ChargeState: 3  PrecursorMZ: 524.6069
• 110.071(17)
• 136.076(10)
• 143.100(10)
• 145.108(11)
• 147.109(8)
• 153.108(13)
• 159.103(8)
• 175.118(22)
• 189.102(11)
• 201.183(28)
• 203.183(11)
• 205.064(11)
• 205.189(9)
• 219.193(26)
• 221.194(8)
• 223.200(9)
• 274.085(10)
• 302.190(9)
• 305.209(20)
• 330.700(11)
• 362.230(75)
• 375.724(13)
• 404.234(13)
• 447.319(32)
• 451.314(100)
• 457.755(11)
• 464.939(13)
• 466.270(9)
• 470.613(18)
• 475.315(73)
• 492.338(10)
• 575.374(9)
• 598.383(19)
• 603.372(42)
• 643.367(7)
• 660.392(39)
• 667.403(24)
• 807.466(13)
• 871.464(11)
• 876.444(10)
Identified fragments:
- 451.314: y1
- 598.383: y2
- 362.230: b1
- 475.315: b2
- 603.372: b3
- 660.392: b4
- 667.403: y3-H3PO4
- 871.464: y5-H3PO4
- 643.367: b4-NH3
- 876.444: b6-H3PO4
- 447.319: a2
- 575.374: a3
- 205.064: GM[Oxidation] internal
- 305.209: whole tag
ID: [iTRAQ8plex]-GLQGM[Oxidation]S[Phospho]FK[iTRAQ8plex] 99%
PTMs: an iTRAQ 8-plex tag on the N-terminus, oxidation on M5, phosphorylation on S6 and an iTRAQ 8-plex tag on K8
Chemical formula: C52[13C]14H111N16[15N]2O21PS
Monoisotopic mass: 1570.8040 Da
Intensity explained: 59%
Bonds covered: 6 of 7
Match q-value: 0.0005
Organism: Phaeodactylum tricornutum
Stretches of unproven order: M5-S6

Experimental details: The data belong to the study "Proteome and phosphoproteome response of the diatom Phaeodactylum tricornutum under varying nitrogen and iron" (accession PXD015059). The origin of the sample is Phaeodactylum tricornutum. Experimental condition: material: cells. Protease for the digest: trypsin. The instrument used was LTQ Orbitrap Velos.